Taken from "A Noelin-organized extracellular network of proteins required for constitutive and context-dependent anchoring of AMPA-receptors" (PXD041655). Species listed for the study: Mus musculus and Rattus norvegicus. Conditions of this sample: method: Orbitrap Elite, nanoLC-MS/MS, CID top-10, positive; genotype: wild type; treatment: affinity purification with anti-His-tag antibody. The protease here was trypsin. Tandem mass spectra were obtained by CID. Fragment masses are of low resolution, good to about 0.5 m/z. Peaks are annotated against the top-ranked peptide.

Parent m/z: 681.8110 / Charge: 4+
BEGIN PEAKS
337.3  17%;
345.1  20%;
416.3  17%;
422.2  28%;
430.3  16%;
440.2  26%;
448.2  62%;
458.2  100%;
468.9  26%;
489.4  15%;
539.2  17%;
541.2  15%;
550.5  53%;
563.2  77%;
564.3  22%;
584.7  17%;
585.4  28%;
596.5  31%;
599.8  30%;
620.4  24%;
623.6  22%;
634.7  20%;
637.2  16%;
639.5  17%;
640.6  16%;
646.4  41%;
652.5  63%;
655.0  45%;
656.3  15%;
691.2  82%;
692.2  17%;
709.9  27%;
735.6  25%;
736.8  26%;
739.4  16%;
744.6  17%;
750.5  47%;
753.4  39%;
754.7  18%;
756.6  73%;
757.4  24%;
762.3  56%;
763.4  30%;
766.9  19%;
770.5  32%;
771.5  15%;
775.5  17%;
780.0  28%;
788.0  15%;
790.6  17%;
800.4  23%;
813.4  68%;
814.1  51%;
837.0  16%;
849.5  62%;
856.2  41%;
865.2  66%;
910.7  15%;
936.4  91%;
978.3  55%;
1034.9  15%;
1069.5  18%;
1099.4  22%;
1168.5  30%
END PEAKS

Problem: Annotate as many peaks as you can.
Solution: y4 at 448.2, y5 at 563.2, y6 at 691.2, y7 at 762.3, y8 at 849.5, y9 at 936.4, y9++ at 468.9, y10 at 1099.4, y10++ at 550.5, y11++ at 599.8, y13++ at 756.6, y14++ at 800.4, y15++ at 865.2, y17++ at 978.3, y18++ at 1034.9, b4 at 345.1, b5 at 458.2, b7 at 656.3, b8 at 770.5, b15++ at 813.4, b5-H2O at 440.2, a5 or y4-H2O at 430.3, y5 M+1 at 564.3, y6 M+1 at 692.2, y7 M+1 at 763.4, b8 M+1 at 771.5

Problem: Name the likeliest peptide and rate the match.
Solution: STGVLPTNPEESWQVYSSAQDSEGR - 0.99

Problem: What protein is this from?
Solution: Noelin (Olfm1, O88998, Mus musculus), residues 48 to 72 (other genes whose proteins hold it: 1).